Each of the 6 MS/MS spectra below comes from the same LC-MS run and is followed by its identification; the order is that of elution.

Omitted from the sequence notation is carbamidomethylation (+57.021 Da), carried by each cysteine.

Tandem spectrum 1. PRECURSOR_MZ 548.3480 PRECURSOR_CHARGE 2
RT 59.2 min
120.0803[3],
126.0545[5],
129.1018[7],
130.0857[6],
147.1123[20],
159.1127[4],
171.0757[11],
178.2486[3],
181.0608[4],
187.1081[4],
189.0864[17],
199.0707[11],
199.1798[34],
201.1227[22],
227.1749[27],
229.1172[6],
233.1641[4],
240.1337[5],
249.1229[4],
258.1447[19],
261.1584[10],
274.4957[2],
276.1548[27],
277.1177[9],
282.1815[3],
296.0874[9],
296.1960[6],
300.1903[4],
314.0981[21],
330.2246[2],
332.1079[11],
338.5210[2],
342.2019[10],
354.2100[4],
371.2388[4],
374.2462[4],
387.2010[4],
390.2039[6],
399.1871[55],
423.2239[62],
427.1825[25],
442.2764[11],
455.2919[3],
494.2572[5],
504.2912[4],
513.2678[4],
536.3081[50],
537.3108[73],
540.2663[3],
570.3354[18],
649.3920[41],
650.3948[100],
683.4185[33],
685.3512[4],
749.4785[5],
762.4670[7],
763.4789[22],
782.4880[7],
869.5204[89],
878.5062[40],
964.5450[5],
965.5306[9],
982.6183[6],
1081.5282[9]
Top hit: ILAERVGPIK
Est. probability: 0.85
Other contenders: another sequence or form (prob. 0.15)
Formula: C50H90N14O13
Protein's organism: Staphylococcus aureus
Residues whose order the peaks leave open: A3-I9
Matched peaks: 869.5204 y8; 199.1798 a2; 227.1749 b2; 147.1123 y1; 129.1018 y1-H2O; 130.0857 y1-NH3; 982.6183 y9
Looks chimeric with: ESDIIIFEK [z=2] - 276.1548 y2; 332.1079 b3; 423.2239 y3; 536.3081 y4; 649.3920 y5

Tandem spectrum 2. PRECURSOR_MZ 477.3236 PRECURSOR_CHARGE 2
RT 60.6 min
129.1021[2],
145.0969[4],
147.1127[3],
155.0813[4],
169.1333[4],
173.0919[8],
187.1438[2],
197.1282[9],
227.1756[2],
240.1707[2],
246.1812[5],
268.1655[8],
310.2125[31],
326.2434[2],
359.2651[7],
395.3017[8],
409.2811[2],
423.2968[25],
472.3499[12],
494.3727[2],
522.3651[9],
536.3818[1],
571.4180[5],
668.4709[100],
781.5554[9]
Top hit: ATIPVLIVK
Est. probability: 0.99
Formula: C46H84N10O11
Residues whose order the peaks leave open: A1-T2
Matched peaks: 668.4709 y6; 310.2125 internal IPV; 423.2968 internal IPVL; 472.3499 y4; 522.3651 internal PVLIV; 197.1282 internal PV; 781.5554 y7; 173.0919 b2; 268.1655 b3-H2O; 359.2651 y3; 571.4180 y5; 246.1812 y2; 145.0969 a2; 155.0813 b2-H2O; 169.1333 internal PV-CO; 147.1127 y1; 227.1756 internal LI; 326.2434 internal VLI; 129.1021 y1-H2O

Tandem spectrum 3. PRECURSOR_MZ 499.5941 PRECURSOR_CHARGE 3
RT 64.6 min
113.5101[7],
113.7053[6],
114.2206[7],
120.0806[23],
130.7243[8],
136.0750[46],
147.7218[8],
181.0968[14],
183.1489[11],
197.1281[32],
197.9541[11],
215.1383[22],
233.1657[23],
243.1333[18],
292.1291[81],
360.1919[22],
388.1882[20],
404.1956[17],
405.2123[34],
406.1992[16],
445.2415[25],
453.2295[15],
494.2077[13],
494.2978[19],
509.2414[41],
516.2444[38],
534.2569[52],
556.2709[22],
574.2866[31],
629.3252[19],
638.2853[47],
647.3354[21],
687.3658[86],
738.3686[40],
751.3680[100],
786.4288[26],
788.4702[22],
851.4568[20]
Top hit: EIYQIVLESQM[Oxidation]K
Est. probability: 0.99
Formula: C66H109N15O22S
Residues whose order the peaks leave open: E1-I2, S9-K12
Matched peaks: 751.3680 y6; 687.3658 y6-CH4SO; 292.1291 internal YQ; 534.2569 b4; 638.2853 y5; 136.0750 Imm-Y; 509.2414 y4; 516.2444 b4-H2O; 405.2123 internal IYQ; 574.2866 y5-CH4SO; 445.2415 y4-CH4SO; 215.1383 a2; 647.3354 b5; 388.1882 b3-H2O; 629.3252 b5-H2O; 243.1333 b2; 404.1956 y3-H2O; 406.1992 b3

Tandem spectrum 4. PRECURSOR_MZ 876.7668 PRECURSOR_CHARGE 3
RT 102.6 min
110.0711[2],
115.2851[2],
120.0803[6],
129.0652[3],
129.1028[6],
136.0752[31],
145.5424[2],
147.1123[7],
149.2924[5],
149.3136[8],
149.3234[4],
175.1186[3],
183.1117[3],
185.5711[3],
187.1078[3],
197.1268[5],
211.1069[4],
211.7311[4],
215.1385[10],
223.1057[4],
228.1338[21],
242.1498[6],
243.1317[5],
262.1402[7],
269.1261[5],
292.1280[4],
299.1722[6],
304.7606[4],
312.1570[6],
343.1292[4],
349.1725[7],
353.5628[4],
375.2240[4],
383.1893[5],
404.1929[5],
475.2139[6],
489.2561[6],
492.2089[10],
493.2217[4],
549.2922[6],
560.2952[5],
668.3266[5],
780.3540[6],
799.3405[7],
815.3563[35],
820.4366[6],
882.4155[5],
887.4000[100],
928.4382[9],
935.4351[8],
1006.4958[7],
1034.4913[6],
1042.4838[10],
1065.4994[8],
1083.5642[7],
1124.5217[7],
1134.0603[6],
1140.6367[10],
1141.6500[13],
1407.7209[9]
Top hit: LNATVEGTELEHQSLADM[Oxidation]IANLDK
Est. probability: 0.90
Formula: C110H182N30O42S
Protein's organism: Staphylococcus aureus
Residues whose order the peaks leave open: L1-N2, T4-V5, E6-L15, M18-I19, A20-N21
Matched peaks: 228.1338 b2; 1407.7209 y13-CH4SO; 1065.4994 y19^2+; 935.4351 y8; 262.1402 y2; 147.1123 y1; 1006.4958 y9; 129.1028 y1-H2O; 820.4366 y7; 299.1722 b3; 668.3266 b7-NH3; 560.2952 y5; 383.1893 b4-NH3; 375.2240 y3; 211.1069 b2-NH3; 110.0711 Imm-H

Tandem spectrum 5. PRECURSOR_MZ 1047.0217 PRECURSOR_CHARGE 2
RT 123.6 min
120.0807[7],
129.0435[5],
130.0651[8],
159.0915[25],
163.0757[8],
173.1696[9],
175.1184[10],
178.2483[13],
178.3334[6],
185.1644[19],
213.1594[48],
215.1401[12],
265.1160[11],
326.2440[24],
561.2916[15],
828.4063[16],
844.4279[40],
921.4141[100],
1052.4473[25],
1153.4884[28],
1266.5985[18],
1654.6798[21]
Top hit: VLLLTDGDLTMPDMSGWTK
Est. probability: 0.90
Formula: C92H149N21O30S2
Residues whose order the peaks leave open: V1-L2, T5-D8, P12-K19
Matched peaks: 921.4141 y8; 213.1594 b2; 1153.4884 y10; 1052.4473 y9; 159.0915 Imm-W; 326.2440 b3; 1654.6798 y15; 185.1644 a2; 1266.5985 y11; 215.1401 internal LT

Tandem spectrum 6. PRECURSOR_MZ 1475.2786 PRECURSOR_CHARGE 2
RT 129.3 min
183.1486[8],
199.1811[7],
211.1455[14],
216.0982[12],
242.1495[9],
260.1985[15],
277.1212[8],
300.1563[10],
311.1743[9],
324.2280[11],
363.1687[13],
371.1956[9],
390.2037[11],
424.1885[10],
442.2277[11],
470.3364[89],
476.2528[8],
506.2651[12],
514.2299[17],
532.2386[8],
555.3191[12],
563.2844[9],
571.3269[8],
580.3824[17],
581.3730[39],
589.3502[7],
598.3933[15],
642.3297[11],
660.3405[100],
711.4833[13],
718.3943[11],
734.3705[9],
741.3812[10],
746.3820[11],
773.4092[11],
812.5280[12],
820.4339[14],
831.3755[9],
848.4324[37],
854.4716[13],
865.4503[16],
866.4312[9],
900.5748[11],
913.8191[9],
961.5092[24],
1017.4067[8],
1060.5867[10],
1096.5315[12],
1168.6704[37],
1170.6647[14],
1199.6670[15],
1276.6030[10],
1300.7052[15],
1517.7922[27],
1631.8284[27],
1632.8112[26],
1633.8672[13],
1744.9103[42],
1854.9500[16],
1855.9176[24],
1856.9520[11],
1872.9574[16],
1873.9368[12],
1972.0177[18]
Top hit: LLNTFFELVQIDSETGNESTIQPILK
Est. probability: 0.90
Formula: C133H213N31O44
Protein's organism: Staphylococcus aureus
Residues whose order the peaks leave open: L1-E7, D12-E14, G16-S19, P23-I24, L25-K26
Matched peaks: 470.3364 y4; 1744.9103 y16; 581.3730 y5-NH3; 848.4324 b7-NH3; 1631.8284 y15; 1632.8112 b14-NH3; 1855.9176 y17-NH3; 961.5092 b8-NH3; 1972.0177 y18; 1854.9500 y17-H2O; 865.4503 b7; 1872.9574 y17; 598.3933 y5; 1199.6670 y11; 1300.7052 y12; 260.1985 y2; 211.1455 internal PI; 711.4833 y6; 363.1687 internal NTF; 812.5280 y7; 216.0982 internal NT; 390.2037 internal FEL; 324.2280 internal PIL; 718.3943 b6-H2O; 424.1885 internal FFE; 1060.5867 b9-NH3; 242.1495 internal QI; 277.1212 internal FE; 476.2528 internal LNTF; 183.1486 internal PI-CO; 571.3269 b5-H2O; 199.1811 a2

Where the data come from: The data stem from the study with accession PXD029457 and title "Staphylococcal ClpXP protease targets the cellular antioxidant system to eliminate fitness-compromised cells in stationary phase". Sample source (organism): Staphylococcus aureus. Protease: trypsin. Which instrument? Orbitrap Fusion Lumos.